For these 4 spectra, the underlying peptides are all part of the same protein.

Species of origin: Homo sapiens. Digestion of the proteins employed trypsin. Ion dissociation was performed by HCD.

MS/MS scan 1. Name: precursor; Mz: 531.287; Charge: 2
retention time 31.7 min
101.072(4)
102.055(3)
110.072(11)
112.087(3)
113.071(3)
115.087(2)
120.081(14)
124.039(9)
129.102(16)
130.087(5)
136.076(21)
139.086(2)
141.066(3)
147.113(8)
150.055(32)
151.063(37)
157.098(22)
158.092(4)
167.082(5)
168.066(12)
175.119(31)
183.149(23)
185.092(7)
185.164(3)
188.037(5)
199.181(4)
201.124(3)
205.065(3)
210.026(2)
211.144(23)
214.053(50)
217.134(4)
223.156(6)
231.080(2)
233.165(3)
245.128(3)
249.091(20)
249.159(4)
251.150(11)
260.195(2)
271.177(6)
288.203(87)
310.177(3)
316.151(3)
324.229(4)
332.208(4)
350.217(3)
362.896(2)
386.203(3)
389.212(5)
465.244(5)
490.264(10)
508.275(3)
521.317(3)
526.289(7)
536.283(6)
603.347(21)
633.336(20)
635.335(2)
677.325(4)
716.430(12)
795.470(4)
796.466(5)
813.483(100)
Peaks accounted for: 175.119 (y1), 288.203 (y2), 490.264 (y4), 603.347 (y5), 716.430 (y6), 813.483 (y7), 249.091 (b2), 158.092 (y1-NH3), 271.177 (y2-NH3), 386.203 (y3-NH3), 795.470 (y7-H2O), 185.092 (b2-CH4SO), 231.080 (b2-H2O), 183.149 (internal-PL-CO), 201.124 (internal-IS), 211.144 (internal-PL), 316.151 (internal-ISD), 324.229 (internal-PLI), 526.289 (internal-PLISD), 112.087 (Imm-R-NH3)
Putative peptide: TM(+15.99)PLISDLR 99%
Looks chimeric with: HLVDETM(+15.99)DPFVDR (3+, m/z 530.58): 251.150 (b2), 350.217 (b3), 389.212 (y3), 465.244 (b4), 536.283 (y4), 633.336 (y5)

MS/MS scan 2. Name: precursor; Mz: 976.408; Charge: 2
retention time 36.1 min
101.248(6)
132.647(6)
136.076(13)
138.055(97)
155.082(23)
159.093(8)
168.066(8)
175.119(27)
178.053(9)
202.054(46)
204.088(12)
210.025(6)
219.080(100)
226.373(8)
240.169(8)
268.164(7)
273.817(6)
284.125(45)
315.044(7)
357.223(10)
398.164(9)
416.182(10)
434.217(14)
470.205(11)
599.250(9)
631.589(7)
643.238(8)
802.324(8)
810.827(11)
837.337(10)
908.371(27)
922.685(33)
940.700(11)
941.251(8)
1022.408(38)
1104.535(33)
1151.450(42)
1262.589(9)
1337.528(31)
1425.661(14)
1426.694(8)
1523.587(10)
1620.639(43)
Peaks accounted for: 175.119 (y1), 434.217 (y3), 837.337 (y6), 908.371 (y7), 1022.408 (y8), 1151.450 (y9), 1337.528 (y10), 1523.587 (y12), 1620.639 (y13), 810.827 (y13 2+), 219.080 (b2), 802.324 (y13-NH3 2+), 155.082 (b2-CH4SO), 268.164 (b3-CH4SO), 284.125 (internal-PGE), 159.093 (Imm-W)
Putative peptide: AM(+15.99)LPGEWENAC(+57.02)NEMQR 99%

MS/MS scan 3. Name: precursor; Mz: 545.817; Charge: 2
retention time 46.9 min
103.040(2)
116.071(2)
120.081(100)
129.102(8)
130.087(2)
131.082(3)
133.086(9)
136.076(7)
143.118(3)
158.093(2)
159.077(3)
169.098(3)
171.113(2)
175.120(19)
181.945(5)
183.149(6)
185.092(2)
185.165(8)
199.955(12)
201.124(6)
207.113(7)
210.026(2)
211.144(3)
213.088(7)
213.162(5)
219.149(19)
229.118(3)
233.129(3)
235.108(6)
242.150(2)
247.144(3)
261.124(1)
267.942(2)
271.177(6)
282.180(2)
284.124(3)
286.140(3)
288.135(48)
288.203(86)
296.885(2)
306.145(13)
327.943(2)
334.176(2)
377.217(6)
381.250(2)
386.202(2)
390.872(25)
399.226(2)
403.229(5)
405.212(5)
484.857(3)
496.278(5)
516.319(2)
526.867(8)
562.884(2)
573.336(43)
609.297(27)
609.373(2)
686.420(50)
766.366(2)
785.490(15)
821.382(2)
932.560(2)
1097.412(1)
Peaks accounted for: 175.120 (y1), 288.203 (y2), 403.229 (y3), 516.319 (y4), 573.336 (y5), 686.420 (y6), 785.490 (y7), 932.560 (y8), 159.077 (b2), 306.145 (b3), 405.212 (b4), 158.093 (y1-NH3), 271.177 (y2-NH3), 386.202 (y3-NH3), 288.135 (b3-H2O), 131.082 (a2), 377.217 (a4), 143.118 (internal-IG-CO), 171.113 (internal-IG), 185.165 (internal-VI-CO), 201.124 (internal-ID-CO), 207.113 (internal-SF-CO), 213.162 (internal-VI), 219.149 (internal-FV-CO), 229.118 (internal-ID), 235.108 (internal-SF), 247.144 (internal-FV), 286.140 (internal-GID), 334.176 (internal-SFV), 399.226 (internal-IGID), 120.081 (Imm-F)
Putative peptide: ASFVIGIDLR 99%

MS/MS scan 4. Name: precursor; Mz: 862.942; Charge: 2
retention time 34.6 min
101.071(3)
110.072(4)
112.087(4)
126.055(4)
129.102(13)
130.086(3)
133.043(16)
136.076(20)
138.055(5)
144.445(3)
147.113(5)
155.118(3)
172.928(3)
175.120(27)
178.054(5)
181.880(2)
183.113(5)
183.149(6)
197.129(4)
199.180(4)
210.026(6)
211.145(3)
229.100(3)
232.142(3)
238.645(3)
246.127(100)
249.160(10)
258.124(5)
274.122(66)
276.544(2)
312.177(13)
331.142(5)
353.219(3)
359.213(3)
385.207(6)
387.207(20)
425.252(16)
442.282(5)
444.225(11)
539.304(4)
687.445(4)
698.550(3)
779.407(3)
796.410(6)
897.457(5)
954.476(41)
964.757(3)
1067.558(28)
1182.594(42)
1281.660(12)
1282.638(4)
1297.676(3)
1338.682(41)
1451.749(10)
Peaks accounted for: 175.120 (y1), 312.177 (y2), 539.304 (y4), 796.410 (y6), 897.457 (y7), 954.476 (y8), 1067.558 (y9), 1182.594 (y10), 1281.660 (y11), 1338.682 (y12), 1451.749 (y13), 274.122 (b2), 387.207 (b3), 444.225 (b4), 133.043 (a1), 246.127 (a2), 359.213 (a3), 385.207 (internal-IGVD), 101.071 (Imm-Q), 110.072 (Imm-H), 112.087 (Imm-R-NH3)
Putative peptide: C(+57.02)LIGVDLGTQENIHR 99%

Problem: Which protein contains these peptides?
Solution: Dynein axonemal heavy chain 2 (DNAH2, Q9P225).